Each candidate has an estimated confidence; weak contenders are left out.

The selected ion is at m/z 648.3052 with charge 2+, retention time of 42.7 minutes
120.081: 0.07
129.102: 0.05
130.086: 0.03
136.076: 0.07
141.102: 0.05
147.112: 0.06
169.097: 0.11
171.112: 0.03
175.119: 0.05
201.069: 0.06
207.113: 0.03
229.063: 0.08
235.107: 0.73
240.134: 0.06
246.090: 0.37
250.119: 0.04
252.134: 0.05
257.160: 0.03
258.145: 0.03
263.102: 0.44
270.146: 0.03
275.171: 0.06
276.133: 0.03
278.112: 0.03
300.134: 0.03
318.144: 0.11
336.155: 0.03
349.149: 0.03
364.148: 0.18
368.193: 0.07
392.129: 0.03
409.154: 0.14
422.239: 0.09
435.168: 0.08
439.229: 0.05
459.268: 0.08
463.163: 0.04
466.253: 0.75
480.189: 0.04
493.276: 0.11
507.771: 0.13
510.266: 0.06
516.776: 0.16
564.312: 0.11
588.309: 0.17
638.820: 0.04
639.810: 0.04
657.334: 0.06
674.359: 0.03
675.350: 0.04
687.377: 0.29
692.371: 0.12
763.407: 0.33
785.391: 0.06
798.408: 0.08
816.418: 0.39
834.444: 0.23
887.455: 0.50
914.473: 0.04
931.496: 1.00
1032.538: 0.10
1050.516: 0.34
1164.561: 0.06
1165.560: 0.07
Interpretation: MNYAEVENGIR (confidence 0.99)
Error: -1.3 ppm; Explained intensity: 34%; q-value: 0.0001; Residues the ladder does not order: N8-I10
What each peak is:
ion	m/z
Imm-Y	136.076
y1	175.119
b2-NH3	229.063
b2	246.090
internal-NYA	349.149
internal-YAE	364.148
b3-NH3	392.129
b3	409.154
y4	459.268
b4-NH3	463.163
b4	480.189
y5	588.309
y6	687.377
y7-H2O	798.408
y7	816.418
y8	887.455
y9	1050.516
y10	1164.561
y10 isotope	1165.560

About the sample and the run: Enzyme used for proteolysis: trypsin. Spectra were acquired by HCD fragmentation; the instrument was LTQ Orbitrap.